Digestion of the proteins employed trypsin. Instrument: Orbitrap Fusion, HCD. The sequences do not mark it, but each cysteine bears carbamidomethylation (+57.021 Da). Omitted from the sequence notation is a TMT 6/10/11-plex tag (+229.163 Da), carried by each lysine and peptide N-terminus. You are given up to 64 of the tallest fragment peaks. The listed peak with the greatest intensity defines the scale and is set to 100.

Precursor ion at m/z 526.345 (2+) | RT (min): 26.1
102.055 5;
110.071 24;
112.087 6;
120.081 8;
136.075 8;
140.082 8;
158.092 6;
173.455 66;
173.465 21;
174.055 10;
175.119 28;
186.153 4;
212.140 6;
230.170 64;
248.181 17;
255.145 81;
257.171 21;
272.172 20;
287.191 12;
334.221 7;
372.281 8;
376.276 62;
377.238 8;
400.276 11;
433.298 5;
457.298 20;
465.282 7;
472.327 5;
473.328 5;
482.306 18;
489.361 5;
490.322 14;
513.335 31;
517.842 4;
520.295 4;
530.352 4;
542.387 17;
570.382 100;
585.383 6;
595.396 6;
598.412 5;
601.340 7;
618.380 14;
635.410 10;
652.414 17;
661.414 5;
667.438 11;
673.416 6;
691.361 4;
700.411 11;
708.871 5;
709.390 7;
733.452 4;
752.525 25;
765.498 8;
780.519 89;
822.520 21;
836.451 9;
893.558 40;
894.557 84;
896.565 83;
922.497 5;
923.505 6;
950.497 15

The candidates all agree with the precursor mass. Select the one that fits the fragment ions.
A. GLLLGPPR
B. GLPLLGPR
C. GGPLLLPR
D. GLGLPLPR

Candidate D. Ion matches (b and y): 7 for A, 7 for B, 6 for C and 12 for D.

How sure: 99%
Labelled peaks: 112.09 = imm(R-NH3), 158.09 = y1-NH3, 175.12 = y1, 230.17 = cleaved tag, 255.15 = y2-NH3, 272.17 = y2, 287.19 = b1, 372.28 = a2, 400.28 = b2, 457.30 = b3, 465.28 = y4-NH3, 482.31 = y4, 542.39 = a4, 570.38 = b4, 595.40 = y5, 652.41 = y6, 667.44 = b5, 752.53 = a6, 765.50 = y7, 780.52 = b6